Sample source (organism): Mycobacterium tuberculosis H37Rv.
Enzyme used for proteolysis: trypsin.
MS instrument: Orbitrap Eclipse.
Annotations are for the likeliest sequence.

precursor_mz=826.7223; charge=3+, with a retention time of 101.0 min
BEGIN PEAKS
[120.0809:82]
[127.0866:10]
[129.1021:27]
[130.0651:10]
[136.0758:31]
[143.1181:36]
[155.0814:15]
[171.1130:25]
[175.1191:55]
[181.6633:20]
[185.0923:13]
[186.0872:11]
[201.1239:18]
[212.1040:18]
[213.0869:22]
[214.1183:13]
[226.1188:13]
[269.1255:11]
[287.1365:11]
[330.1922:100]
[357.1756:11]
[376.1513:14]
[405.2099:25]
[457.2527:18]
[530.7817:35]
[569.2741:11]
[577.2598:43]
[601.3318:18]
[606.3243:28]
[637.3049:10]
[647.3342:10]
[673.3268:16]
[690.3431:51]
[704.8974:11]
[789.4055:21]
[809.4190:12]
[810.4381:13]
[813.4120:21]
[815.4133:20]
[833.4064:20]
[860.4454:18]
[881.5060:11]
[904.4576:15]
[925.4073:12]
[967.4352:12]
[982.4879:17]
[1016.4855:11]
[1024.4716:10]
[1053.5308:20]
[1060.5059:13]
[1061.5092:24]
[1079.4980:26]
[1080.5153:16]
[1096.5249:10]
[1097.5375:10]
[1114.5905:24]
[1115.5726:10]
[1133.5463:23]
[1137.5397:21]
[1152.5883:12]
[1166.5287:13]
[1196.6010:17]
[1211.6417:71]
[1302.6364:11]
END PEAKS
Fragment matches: 175.1191 is y1; 405.2099 is y3; 577.2598 is y5; 690.3431 is y6; 789.4055 is y7; 860.4454 is y8; 1133.5463 is y11; 1096.5249 is y21++; 287.1365 is b3; 925.4073 is b9; 1024.4716 is b10; 269.1255 is b3-H2O; 120.0809 is immonium F; 136.0758 is immonium Y
First choice: TGQGYAEFAVSSFGTDAVIGDTER
ID confidence: 90%
Could also be: n/a
Formula: C107H160N28O40
Monoisotopic mass: 2477.1347 Da
Backbone bonds with an ion: 10 of 23
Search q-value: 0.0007
Source protein: Probable acyl-CoA dehydrogenase FadE6 (fadE6, P95228)
Location: 668-691
Species: Mycobacterium tuberculosis